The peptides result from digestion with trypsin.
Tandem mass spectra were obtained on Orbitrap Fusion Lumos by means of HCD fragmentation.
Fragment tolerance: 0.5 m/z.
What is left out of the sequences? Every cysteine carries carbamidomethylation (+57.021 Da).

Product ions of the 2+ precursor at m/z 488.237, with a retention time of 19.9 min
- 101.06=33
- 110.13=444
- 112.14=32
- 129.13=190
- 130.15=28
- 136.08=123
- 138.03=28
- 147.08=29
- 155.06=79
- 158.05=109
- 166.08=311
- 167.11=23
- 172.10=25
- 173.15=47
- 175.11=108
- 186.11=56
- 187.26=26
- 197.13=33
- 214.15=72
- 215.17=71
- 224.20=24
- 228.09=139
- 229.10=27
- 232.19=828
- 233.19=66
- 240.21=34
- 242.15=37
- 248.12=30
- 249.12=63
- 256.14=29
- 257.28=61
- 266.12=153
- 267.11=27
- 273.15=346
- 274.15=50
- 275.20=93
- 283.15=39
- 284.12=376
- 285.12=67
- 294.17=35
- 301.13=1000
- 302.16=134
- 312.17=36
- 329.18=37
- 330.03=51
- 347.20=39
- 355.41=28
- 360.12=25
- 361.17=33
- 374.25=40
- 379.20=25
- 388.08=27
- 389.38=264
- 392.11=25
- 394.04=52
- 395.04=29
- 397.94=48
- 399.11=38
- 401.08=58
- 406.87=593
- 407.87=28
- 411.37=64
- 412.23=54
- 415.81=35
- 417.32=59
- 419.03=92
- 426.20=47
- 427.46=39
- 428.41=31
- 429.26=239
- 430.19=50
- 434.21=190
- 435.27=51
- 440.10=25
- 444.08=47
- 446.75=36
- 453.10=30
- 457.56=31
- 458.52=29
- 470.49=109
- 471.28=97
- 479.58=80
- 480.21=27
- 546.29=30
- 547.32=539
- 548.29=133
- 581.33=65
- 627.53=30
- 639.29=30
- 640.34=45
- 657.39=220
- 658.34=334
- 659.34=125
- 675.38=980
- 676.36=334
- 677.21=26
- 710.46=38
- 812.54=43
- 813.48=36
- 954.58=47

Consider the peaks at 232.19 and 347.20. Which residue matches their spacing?
The residue mass of aspartate (D) is 115.03, which matches the gap of 115.01.

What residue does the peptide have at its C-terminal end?
Arginine, symbol R.

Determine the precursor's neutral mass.
Computed: 974.459 Da. Method: (m/z − 1.00728) × 2.

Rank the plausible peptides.
YHQLSDGR
Posterior probability: 0.99

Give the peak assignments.
- 110.13: Imm-H
- 158.05: y1-NH3
- 175.11: y1
- 214.15: y2-H2O
- 232.19: y2
- 273.15: a2
- 283.15: b2-H2O
- 301.13: b2
- 347.20: y3
- 406.87: y7++
- 429.26: b3
- 430.19: b3 13C
- 434.21: y4
- 435.27: y4 13C
- 547.32: y5
- 548.29: y5 13C
- 657.39: y6-H2O
- 658.34: y6-NH3
- 659.34: y6-NH3 13C
- 675.38: y6
- 676.36: y6 13C

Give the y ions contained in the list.
y1, y2, y3, y4, y5, y6 and y7.

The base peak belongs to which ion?
The annotation at m/z 301.13 is b2, which stands for the first 2 residues (YH), charge 1+.